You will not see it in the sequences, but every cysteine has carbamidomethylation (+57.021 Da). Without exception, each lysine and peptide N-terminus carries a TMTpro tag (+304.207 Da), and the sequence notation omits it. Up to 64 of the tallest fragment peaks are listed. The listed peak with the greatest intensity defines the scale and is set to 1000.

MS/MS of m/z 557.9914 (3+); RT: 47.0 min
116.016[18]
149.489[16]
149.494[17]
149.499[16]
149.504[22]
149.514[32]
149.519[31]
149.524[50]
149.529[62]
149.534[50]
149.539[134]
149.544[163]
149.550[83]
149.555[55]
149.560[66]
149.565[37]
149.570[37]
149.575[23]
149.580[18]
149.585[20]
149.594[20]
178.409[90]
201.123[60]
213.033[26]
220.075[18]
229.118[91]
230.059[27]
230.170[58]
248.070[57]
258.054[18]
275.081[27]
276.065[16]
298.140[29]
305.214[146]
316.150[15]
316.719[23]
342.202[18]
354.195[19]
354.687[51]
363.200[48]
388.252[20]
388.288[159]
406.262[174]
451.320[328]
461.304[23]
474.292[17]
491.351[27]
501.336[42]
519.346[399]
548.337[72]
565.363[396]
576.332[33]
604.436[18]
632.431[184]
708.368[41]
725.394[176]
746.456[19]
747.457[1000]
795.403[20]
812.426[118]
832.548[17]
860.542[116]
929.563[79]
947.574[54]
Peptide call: TILDLSCNK
Confidence in the match: 99%
PTMs: only the fixed ones | Formula: C60[13C]14H128N14[15N]4O22S | Theoretical neutral mass: 1670.9522 Da | Matched intensity: 72% | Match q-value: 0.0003 | Protein match: Leucine-rich repeat-containing protein 59 (LRRC59, Q96AG4) | Organism: Homo sapiens | Observed mass: 1670.952 Da | Specificity: one end was not made by the enzyme | Residues whose order the peaks leave open: none
Peak identities:
747.46	b4+
519.35	b2+
565.36	y2+
451.32	y1+
632.43	b3+
725.39	y3+
406.26	b1+
305.21	tag ion
812.43	y4+
860.54	b5+
229.12	internal LD
929.56	b6-H2O+
548.34	y2-NH3+
201.12	internal LS
248.07	internal SC
947.57	b6+
354.69	y3-NH3++
363.20	y3++
501.34	b2-H2O+
708.37	y3-NH3+
298.14	internal DLS-H2O
491.35	a2+
275.08	internal CN
230.06	internal SC-H2O
795.40	y4-NH3+
220.08	internal SC-CO
342.20	internal ILD
604.44	a3+
832.55	a5+
316.15	internal DLS

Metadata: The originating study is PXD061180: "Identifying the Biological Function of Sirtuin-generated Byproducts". Sample: Homo sapiens. The sample: strain: HCT116; material: cell lysate; extract: soluble fraction after 48-58 °C heat gradient; multiplexed treatments: water control, O-acetyl-ADP-ribose, ADP-ribose, nicotinamide, NAD, AMP (1 mM each). Digested with trypsin. Instrument: Orbitrap Fusion Lumos, HCD.